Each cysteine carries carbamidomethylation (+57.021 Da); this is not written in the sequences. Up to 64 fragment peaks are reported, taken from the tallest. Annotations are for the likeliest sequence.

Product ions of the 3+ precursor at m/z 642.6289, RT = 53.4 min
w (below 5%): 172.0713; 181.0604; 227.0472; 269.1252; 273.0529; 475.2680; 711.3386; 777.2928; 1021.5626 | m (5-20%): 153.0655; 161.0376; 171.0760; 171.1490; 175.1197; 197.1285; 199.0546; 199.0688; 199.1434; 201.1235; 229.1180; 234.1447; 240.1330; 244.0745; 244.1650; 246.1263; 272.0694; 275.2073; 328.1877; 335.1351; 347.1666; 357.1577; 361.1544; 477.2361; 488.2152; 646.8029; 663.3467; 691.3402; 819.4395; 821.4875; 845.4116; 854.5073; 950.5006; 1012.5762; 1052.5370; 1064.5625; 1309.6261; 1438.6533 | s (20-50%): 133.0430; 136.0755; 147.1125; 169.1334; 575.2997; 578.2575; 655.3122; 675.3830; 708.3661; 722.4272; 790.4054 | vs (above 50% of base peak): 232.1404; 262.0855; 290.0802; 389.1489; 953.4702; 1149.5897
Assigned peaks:
- 175.12: y1+
- 232.14: y2+
- 347.17: y3+
- 475.27: y4+
- 675.38: y6+
- 790.41: y7+
- 953.47: y8+
- 477.24: y8++
- 1052.54: y9+
- 1149.59: y10+
- 575.30: y10++
- 1309.63: y11+
- 655.31: y11++
- 1438.65: y12+
- 290.08: b2+
- 389.15: b3+
- 488.22: b4+
- 777.29: b6+
- 646.80: y11-NH3++
- 272.07: b2-H2O+
- 133.04: a1+
- 262.09: a2+
- 361.15: a3+
- 169.13: int. PV-CO
- 171.15: int. VV-CO
- 197.13: int. PV
- 199.14: int. VV
- 201.12: int. SL
- 229.12: int. EV
- 328.19: int. EVV
- 357.16: int. CPV
- 136.08: imm(Y)
Plausible peptides:
#1 CEVVECPVYDSLKN[Deamidated]GR, very strong, 99%
Modifications: deamidation on N14 | Calculated mass: 1924.8659 Da | Precursor mass error: -0.5 ppm | Intensity explained: 72% | Backbone bonds with an ion: 13 of 15 | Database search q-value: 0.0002 | Observed mass: 1924.865 Da

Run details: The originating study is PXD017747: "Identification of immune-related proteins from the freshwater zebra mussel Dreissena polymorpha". The sample derives from Dreissena polymorpha. Protease for the digest: trypsin. MS instrument: Q Exactive HF.